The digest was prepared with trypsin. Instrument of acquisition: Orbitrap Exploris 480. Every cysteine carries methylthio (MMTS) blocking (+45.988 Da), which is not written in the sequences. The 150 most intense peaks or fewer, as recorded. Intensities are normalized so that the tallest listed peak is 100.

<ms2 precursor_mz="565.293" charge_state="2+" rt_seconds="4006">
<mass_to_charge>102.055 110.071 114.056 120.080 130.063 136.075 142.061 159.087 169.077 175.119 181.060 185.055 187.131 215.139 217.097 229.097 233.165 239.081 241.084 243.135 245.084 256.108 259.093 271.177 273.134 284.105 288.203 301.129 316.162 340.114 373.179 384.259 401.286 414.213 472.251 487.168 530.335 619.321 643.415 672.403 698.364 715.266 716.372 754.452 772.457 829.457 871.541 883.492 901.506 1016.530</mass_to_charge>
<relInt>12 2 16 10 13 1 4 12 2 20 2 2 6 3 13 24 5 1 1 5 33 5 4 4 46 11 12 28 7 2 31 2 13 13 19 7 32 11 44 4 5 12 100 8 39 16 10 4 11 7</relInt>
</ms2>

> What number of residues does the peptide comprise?
9 residues long.

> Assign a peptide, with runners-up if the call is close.
[+42.0106]-ADEELEILR [confident]

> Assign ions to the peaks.
102.055 = Imm-E; 114.056 = b1+; 175.119 = y1+; 271.177 = y2-NH3+; 288.203 = y2+; 340.114 = b3-H2O+; 384.259 = y3-NH3+; 401.286 = y3+; 487.168 = b4+; 530.335 = y4+; 643.415 = y5+; 754.452 = y6-H2O+; 772.457 = y6+; 883.492 = y7-H2O+; 901.506 = y7+; 1016.530 = y8+